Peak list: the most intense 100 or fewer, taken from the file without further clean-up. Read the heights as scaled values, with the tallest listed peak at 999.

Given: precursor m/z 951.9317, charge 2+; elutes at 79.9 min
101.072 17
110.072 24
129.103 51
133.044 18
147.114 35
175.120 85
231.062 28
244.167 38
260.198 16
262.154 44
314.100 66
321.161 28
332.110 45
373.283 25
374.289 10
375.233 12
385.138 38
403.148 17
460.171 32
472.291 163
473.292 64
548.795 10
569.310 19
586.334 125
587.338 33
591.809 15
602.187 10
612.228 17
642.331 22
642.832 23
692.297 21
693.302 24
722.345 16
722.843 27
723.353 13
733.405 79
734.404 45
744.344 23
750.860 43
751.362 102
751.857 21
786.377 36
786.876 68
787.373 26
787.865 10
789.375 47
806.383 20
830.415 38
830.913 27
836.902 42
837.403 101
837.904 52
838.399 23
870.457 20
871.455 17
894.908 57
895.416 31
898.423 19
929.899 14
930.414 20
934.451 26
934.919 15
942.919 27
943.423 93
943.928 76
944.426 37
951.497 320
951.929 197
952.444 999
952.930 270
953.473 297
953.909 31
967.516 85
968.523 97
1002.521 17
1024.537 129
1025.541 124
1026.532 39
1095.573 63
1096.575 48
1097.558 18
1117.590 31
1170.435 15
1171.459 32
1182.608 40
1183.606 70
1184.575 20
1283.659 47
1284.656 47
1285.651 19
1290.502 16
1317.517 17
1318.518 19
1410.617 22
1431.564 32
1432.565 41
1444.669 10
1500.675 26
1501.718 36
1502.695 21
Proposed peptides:
1. DN[+0.9840]TAGC[+57.0215]TSAGPHFNPLSR (almost certain)
Modified residues: deamidation on N2 and carbamidomethylation on C6 | Molecular formula: C78H119N25O29S | Monoisotopic mass: 1901.8326 Da | Mass error: +8.5 ppm | Backbone bonds with an ion: 16 of 17 | Source protein: Superoxide dismutase [Cu-Zn] (SOD1, P00441) | Residues: 53-70 | Order not fixed by the main ion series: D1-N2
Annotation:
imm(H)	110.072
imm(C(cam))	133.044
y1	175.120
b2	231.062
y2	262.154
b3-18	314.100
b3	332.110
y3	375.233
b4-18	385.138
b4	403.148
b5	460.171
y4	472.291
y4 iso1	473.292
y5-17	569.310
y5	586.334
y5 iso1	587.338
y11^2	591.809
b6-18	602.187
y12^2	642.331
y12^2 iso1	642.832
y13^2	722.345
y13^2 iso1	722.843
y6	733.405
y6 iso1	734.404
y14^2	750.860
y15^2	786.377
y16^2	836.902
y7	870.457
y7 iso1	871.455
p-18^2	942.919
p-17^2	943.423
p-17^2 iso1	943.928
p-17^2 iso2	944.426
p^2	951.929
y8	967.516
y8 iso1	968.523
y9	1024.537
y9 iso1	1025.541
y10	1095.573
y10 iso1	1096.575
y11	1182.608
y12	1283.659
y12 iso1	1284.656
y12 iso2	1285.651
b13	1317.517
b13 iso1	1318.518
b14	1431.564
b14 iso1	1432.565

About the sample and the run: The sample is from Homo sapiens. Conditions of this sample: method: Q Exactive, LC-MS/MS. Method used for fragmentation: HCD.